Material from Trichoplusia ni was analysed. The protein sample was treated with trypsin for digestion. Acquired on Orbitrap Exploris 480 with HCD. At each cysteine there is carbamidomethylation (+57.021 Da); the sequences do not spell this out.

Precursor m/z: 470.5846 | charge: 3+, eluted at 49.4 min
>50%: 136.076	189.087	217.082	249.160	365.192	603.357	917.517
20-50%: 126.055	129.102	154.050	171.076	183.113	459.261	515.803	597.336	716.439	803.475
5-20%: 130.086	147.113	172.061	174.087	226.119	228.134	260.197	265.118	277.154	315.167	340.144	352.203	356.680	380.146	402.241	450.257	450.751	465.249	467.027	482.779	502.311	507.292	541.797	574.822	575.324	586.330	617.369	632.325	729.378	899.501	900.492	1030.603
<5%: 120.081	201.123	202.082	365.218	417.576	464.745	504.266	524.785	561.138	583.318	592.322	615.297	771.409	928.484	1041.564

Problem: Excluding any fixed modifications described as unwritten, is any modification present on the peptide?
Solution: No, none to report.

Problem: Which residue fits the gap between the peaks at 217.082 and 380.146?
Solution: Taking the difference yields 163.064, in agreement with tyrosine (Y), residue mass 163.063.

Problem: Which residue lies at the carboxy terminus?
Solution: The residue is lysine (K).

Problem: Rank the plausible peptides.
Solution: {"SEYLNSLTQRAK": "99%"}

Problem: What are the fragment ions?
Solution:
147.113 y(1)
502.311 y(4)
603.357 y(5)
716.439 y(6)
803.475 y(7)
402.241 y(7)(2+)
917.517 y(8)
459.261 y(8)(2+)
1030.603 y(9)
515.803 y(9)(2+)
597.336 y(10)(2+)
217.082 b(2)
380.146 b(3)
632.325 b(11)(2+)
129.102 y(1)-H2O
130.086 y(1)-NH3
201.123 y(2)-NH3
586.330 y(5)-NH3
899.501 y(8)-H2O
900.492 y(8)-NH3
450.257 y(8)-H2O(2+)
450.751 y(8)-NH3(2+)
507.292 y(9)-NH3(2+)
189.087 a(2)
174.087 internal NS-CO
202.082 internal NS
228.134 internal LN
249.160 internal YL-CO
277.154 internal YL
315.167 internal LNS
136.076 immonium Y

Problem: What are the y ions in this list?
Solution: y1, y4, y5, y6, y7, y8, y9 and y10.

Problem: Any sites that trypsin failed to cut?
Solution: 1; cleavage was missed after R10.